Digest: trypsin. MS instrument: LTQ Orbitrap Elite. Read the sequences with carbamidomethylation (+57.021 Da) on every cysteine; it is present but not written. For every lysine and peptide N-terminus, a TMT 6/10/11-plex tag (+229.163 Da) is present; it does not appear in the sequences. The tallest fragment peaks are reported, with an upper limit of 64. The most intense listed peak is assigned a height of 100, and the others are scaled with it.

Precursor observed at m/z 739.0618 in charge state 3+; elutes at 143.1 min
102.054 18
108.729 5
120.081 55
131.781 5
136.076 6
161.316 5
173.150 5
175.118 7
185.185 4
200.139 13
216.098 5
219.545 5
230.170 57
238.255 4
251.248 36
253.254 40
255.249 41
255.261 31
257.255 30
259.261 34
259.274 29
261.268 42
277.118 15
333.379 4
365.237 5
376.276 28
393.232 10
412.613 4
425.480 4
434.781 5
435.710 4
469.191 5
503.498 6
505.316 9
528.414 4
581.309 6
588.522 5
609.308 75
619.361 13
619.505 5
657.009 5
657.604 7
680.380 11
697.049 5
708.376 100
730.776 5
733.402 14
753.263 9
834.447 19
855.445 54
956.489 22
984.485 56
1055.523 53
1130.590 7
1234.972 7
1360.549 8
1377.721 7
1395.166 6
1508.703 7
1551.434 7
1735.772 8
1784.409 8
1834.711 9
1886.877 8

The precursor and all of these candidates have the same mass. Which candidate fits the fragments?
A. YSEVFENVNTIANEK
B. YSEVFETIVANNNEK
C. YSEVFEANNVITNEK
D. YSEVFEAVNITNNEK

Candidate D, YSEVFEAVNITNNEK.

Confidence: 0.99
Fragment ions: 708.376 b4; 609.308 b3; 230.170 cleaved tag; 984.485 b6; 120.081 F immonium; 855.445 b5; 1055.523 b7; 376.276 y1; 956.489 a6; 834.447 y5; 102.054 E immonium; 277.118 internal FE; 733.402 y4; 619.361 y3; 680.380 a4; 393.232 b1; 505.316 y2; 581.309 a3; 136.076 Y immonium; 216.098 internal TN; 365.237 a1